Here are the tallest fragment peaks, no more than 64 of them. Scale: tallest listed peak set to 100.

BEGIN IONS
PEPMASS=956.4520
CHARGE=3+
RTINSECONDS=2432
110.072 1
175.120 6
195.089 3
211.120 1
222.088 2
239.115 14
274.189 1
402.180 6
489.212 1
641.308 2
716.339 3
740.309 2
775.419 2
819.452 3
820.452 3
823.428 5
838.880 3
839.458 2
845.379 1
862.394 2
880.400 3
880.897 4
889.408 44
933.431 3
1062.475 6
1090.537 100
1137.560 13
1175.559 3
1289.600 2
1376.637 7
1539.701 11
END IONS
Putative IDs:
* (+42.01)-YNPEPPPPRTHYSNIEANESEEVR - probable
Mods: acetylation on the N-terminus | Chemical formula: C124H183N35O44 | Theoretical neutral mass: 2866.3158 Da | Precursor mass error: +6.4 ppm | Intensity explained: 84% | Backbone bonds with an ion: 11 of 23 | Source protein: Calpain small subunit 1 (CAPNS1, P04632) | Location: 76-99 | Organism: Homo sapiens | Order not fixed by the main ion series: Y1-R9, N18-E22
Identified fragments: imm(H) (110.072) | y1 (175.120) | internal TH-CO (211.120) | internal TH (239.115) | y2 (274.189) | internal THY (402.180) | internal THYS (489.212) | y14²⁺ (838.880) | y7 (862.394) | y15-H2O²⁺ (880.400) | y15-NH3²⁺ (880.897) | y15²⁺ (889.408) | y8 (933.431) | y9 (1062.475) | b9 (1090.537) | y10 (1175.559) | y11 (1289.600) | y12 (1376.637) | y13 (1539.701)

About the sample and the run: Species of origin: Homo sapiens. Recorded for this sample: material: saliva; clinical group: healthy. Peptide fragmentation: HCD.